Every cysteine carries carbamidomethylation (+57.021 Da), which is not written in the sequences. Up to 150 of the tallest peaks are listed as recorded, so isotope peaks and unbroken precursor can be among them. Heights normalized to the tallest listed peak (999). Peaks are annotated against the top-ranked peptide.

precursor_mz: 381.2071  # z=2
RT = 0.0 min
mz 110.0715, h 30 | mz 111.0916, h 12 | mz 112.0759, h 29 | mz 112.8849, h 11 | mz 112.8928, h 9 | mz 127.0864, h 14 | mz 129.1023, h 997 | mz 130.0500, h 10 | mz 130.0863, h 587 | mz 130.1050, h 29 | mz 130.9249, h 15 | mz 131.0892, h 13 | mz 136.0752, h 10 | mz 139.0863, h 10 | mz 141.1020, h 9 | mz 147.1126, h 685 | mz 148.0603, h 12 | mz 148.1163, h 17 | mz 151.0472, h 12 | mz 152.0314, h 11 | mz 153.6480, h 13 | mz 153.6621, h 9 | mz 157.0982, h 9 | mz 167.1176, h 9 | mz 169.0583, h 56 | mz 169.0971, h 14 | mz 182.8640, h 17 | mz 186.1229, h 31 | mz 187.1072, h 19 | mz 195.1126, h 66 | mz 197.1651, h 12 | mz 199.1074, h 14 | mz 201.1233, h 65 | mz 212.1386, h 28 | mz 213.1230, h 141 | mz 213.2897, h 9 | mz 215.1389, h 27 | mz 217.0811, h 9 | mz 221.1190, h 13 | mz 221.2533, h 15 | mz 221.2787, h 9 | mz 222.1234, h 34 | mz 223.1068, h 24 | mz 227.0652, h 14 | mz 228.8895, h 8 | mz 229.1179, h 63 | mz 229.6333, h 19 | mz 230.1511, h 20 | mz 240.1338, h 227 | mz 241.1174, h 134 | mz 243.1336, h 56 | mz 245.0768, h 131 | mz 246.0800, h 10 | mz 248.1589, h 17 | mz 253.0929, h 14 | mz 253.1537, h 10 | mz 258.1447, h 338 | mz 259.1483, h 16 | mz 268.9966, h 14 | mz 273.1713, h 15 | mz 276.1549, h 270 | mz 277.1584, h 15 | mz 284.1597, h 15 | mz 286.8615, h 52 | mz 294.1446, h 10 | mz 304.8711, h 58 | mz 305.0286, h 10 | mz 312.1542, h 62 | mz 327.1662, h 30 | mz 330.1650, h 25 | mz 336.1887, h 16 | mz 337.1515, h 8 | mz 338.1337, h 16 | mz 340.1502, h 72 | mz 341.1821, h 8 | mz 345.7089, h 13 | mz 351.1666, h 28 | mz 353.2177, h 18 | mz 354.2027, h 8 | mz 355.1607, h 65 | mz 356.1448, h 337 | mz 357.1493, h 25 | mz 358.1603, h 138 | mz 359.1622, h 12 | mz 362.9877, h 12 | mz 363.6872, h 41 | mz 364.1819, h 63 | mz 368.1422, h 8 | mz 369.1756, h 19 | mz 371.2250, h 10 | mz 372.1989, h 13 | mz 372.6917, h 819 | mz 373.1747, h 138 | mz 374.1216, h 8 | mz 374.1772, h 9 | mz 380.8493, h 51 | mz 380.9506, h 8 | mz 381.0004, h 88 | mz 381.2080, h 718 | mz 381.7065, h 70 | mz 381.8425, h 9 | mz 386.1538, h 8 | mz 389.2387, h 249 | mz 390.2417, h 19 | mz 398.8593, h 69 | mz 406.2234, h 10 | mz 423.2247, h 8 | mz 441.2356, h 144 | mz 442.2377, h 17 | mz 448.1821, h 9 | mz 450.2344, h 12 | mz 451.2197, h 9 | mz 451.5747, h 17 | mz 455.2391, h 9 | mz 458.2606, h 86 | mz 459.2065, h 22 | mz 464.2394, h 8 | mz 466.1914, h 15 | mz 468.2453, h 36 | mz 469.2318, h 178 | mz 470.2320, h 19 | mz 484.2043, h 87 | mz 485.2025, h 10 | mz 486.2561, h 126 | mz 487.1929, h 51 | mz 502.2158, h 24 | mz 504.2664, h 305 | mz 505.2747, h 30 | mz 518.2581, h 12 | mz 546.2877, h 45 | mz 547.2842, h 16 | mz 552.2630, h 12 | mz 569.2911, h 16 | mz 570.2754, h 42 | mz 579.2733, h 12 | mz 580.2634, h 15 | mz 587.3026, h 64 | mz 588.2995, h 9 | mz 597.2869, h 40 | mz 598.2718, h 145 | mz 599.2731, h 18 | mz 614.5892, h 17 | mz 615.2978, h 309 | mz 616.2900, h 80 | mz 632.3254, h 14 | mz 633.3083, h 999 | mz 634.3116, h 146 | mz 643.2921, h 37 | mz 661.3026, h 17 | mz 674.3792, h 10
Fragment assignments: y1-H2O = 129.1023, parent-NH3^2 = 372.6917, parent^2 = 381.2080, y1 = 147.1126, y1-NH3 = 130.0863, b3 = 258.1447, b6 = 615.2978, y4 = 504.2664, y2 = 276.1549, y3 = 389.2387, b3-H2O = 240.1338, b4 = 373.1747, internal-DIE = 358.1603, b5 = 486.2561, a5 = 458.2606, internal-DIE-H2O = 340.1502, parent^2 M+1 = 381.7065, internal-DI-CO = 201.1233, b4-H2O = 355.1607, a6 = 587.3026, internal-DI = 229.1179, internal-IE = 243.1336, b6-H2O = 597.2869, b5-H2O = 468.2453, y4 M+1 = 505.2747, y1-H2O M+1 = 130.1050, internal-IE-CO = 215.1389, a3 = 230.1511, y3 M+1 = 390.2417, b2 = 187.1072, y1 M+1 = 148.1163, b3 M+1 = 259.1483, y2 M+1 = 277.1584, b2-H2O = 169.0971, y1-NH3 M+1 = 131.0892, parent-H2O^2 = 372.1989, internal-DIE M+1 = 359.1622, y3-H2O = 371.2250, b4 M+1 = 374.1772
Candidates, best first:
  SVADIEK	45%
  GSIDIEK	45%
  GDISIEK	5%
Another sequence also explains some of the peaks.
Observed mass: 760.400 Da

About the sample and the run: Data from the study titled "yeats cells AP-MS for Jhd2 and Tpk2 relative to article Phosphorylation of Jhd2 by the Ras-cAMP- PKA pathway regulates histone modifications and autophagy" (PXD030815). Organism(s): Saccharomyces cerevisiae. Conditions of this sample: material: affinity-purified protein complexes from cell lysate; medium: YPD rich medium; time: grown to OD600 1.0; extract: anti-FLAG or IgG bead affinity purification, on-bead trypsin digest. Peptides were produced with trypsin as the protease. The measurements used Q Exactive HF as the mass spectrometer and HCD for fragmentation.